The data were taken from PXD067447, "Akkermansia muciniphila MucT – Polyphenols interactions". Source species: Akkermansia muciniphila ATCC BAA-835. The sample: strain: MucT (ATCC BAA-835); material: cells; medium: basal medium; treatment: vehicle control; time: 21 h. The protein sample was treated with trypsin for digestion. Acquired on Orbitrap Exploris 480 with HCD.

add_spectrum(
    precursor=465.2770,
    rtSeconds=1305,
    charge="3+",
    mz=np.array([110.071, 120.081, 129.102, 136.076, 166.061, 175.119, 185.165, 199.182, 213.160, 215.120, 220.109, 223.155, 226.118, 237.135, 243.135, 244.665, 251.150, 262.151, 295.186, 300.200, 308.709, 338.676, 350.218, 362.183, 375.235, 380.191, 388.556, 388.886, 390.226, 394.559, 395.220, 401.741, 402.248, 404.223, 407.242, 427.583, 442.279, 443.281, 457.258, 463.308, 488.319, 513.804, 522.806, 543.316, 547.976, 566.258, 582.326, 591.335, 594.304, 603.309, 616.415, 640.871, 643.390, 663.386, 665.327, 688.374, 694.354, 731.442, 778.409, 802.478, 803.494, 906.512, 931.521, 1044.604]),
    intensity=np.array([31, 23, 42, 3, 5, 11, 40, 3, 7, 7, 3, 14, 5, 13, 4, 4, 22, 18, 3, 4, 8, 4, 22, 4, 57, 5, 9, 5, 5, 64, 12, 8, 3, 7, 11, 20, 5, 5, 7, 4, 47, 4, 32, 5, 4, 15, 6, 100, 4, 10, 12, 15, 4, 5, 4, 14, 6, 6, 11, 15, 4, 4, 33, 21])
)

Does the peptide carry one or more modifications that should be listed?
None to report.

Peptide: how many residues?
Residue count: 12.

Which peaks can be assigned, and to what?
175.119: y1 +R
262.151: y2 +S
375.235: y3 +I
488.319: y4 +L
244.665: y4^2+
616.415: y5 +K
308.709: y5^2+
731.442: y6 +D
802.478: y7 +A
401.741: y7^2+
931.521: y8 +E
1044.604: y9 +L
522.806: y9^2+
591.335: y10^2+ +H
394.559: y10^3+
640.871: y11^2+ +V
427.583: y11^3+
213.160: b2 +IV
350.218: b3 +H
463.308: b4 +L
663.386: b6 +EA
778.409: b7 +D
906.512: b8 +K
300.200: y5-NH3^2+
457.258: y8-H2O^2+
513.804: y9-H2O^2+
582.326: y10-H2O^2+
185.165: a2
223.155: int. HL-CO
237.135: int. VH
243.135: int. LE
251.150: int. HL
362.183: int. HLE-H2O
380.191: int. HLE
110.071: imm. H

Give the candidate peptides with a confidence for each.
{"IVHLEADKLISR": "99%"}